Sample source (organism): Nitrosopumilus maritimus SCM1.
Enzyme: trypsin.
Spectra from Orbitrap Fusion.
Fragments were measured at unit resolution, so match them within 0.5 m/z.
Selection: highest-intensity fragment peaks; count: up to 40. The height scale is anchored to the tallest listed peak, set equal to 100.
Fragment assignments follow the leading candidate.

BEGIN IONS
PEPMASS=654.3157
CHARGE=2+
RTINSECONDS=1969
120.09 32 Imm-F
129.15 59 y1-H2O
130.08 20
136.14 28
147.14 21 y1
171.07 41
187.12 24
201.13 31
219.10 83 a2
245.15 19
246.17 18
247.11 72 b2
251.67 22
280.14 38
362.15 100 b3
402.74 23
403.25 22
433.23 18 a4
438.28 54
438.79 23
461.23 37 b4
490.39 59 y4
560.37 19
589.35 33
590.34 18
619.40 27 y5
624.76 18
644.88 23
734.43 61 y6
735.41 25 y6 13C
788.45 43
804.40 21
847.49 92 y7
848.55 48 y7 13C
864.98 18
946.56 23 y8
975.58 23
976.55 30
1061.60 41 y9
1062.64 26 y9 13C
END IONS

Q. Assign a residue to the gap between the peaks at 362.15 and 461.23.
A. Delta = 99.08; match: valine (V) (residue mass 99.07).

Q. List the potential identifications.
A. DMDVIDEPFVK, probability 0.99